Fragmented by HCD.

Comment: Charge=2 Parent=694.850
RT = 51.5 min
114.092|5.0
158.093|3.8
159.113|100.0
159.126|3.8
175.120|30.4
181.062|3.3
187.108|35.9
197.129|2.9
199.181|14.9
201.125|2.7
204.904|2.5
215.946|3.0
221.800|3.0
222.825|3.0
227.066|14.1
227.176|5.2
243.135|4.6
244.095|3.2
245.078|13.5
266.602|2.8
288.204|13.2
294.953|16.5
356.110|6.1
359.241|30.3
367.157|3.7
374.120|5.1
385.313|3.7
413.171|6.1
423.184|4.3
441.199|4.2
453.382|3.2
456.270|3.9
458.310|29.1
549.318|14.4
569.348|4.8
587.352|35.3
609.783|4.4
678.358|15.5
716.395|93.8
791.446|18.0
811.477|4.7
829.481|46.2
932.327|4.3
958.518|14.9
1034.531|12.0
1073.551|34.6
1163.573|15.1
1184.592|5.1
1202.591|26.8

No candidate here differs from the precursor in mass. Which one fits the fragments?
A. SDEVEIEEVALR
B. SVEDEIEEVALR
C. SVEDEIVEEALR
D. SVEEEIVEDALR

B, i.e. SVEDEIEEVALR.

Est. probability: 99%
Peak assignments: 175.120 = y1, 288.204 = y2, 359.241 = y3, 458.310 = y4, 587.352 = y5, 716.395 = y6, 829.481 = y7, 958.518 = y8, 1073.551 = y9, 1202.591 = y10, 187.108 = b2, 158.093 = y1-NH3, 569.348 = y5-H2O, 811.477 = y7-H2O, 1184.592 = y10-H2O, 413.171 = b4-H2O, 159.113 = a2, 227.066 = internal-ED-H2O, 243.135 = internal-EI, 245.078 = internal-ED, 356.110 = internal-EDE-H2O, 374.120 = internal-EDE